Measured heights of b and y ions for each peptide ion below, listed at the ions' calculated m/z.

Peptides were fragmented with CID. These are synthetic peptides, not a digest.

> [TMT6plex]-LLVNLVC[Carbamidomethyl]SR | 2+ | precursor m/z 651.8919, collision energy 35
• 262.15   50 = y_2
• 343.25   670 = b_1
• 422.18   110 = y_3
• 456.34   620 = b_2
• 521.25   160 = y_4
• 555.41   410 = b_3
• 634.33   180 = y_5
• 669.45   530 = b_4
• 748.38   560 = y_6
• 782.53   640 = b_5
• 847.45   690 = y_7
• 881.60   590 = b_6
• 960.53   1000 = y_8
• 1041.63   140 = b_7
• 1128.66   110 = b_8

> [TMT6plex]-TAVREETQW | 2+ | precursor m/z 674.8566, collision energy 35
• 205.10   23 = y_1
• 329.22   163 = b_4²⁺
• 331.22   151 = b_1
• 333.16   23 = y_2
• 393.74   163 = b_5²⁺
• 402.26   279 = b_2
• 434.20   23 = y_3
• 458.26   791 = b_6²⁺
• 474.23   23 = y_7²⁺
• 501.32   465 = b_3
• 508.78   233 = b_7²⁺
• 509.75   81 = y_8²⁺
• 563.25   23 = y_4
• 572.81   1000 = b_8²⁺
• 657.42   174 = b_4
• 786.47   58 = b_5
• 848.39   128 = y_6
• 915.51   140 = b_6
• 947.46   151 = y_7
• 1016.56   140 = b_7
• 1018.50   360 = y_8
• 1144.62   186 = b_8

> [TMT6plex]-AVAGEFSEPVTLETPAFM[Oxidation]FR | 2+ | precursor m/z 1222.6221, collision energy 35
• 400.28   100 = b_2
• 471.31   140 = b_3
• 528.33   60 = b_4
• 614.81   10 = y_10²⁺
• 616.29   10 = y_4
• 657.38   350 = b_5
• 777.39   40 = y_13²⁺
• 784.38   240 = y_6
• 804.45   270 = b_6
• 820.90   210 = y_14²⁺
• 885.43   260 = y_7
• 891.48   220 = b_7
• 1014.47   120 = y_8
• 1020.52   1000 = b_8
• 1022.99   10 = y_18²⁺
• 1072.52   20 = y_19²⁺
• 1117.57   60 = b_9
• 1127.56   110 = y_9
• 1228.60   20 = y_10
• 1317.69   100 = b_11
• 1327.67   10 = y_11
• 1424.72   760 = y_12
• 1430.77   150 = b_12
• 1553.77   100 = y_13
• 1559.82   340 = b_13
• 1640.80   170 = y_14
• 1660.86   200 = b_14
• 1787.87   160 = y_15
• 1828.95   30 = b_16
• 1916.91   50 = y_16
• 1973.93   90 = y_17
• 1976.02   30 = b_17

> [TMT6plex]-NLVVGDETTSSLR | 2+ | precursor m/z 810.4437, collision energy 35
• 344.21   410 = b_1
• 375.24   20 = y_3
• 457.30   610 = b_2
• 462.27   40 = y_4
• 556.37   880 = b_3
• 563.31   40 = y_5
• 638.84   10 = y_12²⁺
• 655.43   520 = b_4
• 664.36   290 = y_6
• 712.46   80 = b_5
• 793.41   1000 = y_7
• 827.48   830 = b_6
• 908.43   80 = y_8
• 956.53   260 = b_7
• 965.45   620 = y_9
• 1057.57   90 = b_8
• 1064.52   740 = y_10
• 1158.62   70 = b_9
• 1163.59   480 = y_11
• 1245.65   40 = b_10
• 1276.67   250 = y_12
• 1332.68   40 = b_11
• 1445.77   70 = b_12